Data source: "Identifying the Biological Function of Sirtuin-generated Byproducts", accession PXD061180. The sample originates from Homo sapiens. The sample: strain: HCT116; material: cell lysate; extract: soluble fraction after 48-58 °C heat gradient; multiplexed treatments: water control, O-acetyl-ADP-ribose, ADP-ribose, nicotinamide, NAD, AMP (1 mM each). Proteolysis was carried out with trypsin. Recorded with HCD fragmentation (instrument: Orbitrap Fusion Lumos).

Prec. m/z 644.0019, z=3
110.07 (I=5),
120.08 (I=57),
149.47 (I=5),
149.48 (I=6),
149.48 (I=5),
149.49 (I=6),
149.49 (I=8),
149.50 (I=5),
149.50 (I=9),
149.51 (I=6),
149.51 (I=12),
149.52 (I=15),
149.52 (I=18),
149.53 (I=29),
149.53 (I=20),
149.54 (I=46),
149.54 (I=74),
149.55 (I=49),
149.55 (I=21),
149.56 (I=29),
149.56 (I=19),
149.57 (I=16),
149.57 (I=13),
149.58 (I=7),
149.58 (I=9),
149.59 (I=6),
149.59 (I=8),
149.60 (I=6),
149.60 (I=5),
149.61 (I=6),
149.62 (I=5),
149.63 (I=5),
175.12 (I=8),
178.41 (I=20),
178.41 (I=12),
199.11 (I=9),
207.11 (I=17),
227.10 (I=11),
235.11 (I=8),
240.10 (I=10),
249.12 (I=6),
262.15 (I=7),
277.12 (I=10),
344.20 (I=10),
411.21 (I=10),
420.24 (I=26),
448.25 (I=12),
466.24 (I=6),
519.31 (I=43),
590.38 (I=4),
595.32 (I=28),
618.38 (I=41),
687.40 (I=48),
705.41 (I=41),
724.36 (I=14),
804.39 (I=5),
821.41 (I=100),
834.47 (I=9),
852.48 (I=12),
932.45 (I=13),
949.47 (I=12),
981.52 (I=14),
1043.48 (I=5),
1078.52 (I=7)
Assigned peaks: 175.12 = y1, 262.15 = y2, 448.25 = y4, 595.32 = y5, 724.36 = y6, 821.41 = y7, 411.21 = y7 2+, 949.47 = y8, 1078.52 = y9, 420.24 = b1, 519.31 = b2, 618.38 = b3, 705.41 = b4, 852.48 = b5, 981.52 = b6, 804.39 = y7-NH3, 932.45 = y8-NH3, 466.24 = y8-H2O 2+, 687.40 = b4-H2O, 834.47 = b5-H2O, 590.38 = a3, 199.11 = internal PE-CO, 207.11 = internal SF-CO, 227.10 = internal PE, 235.11 = internal SF, 249.12 = internal FE-CO, 277.12 = internal FE, 120.08 = immonium F
Peptide call: [TMTpro]-DVVSFEQPEFSVSR (prob. 99%)
Formula: C80[13C]7H133N19[15N]2O28
Calculated monoisotopic mass: 1928.9804 Da
Explained intensity: 52%
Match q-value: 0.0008
Source protein: Integrin beta-4 (ITGB4, P16144)
Residues: 990-1003
Species: Homo sapiens
Measured neutral mass: 1928.984 Da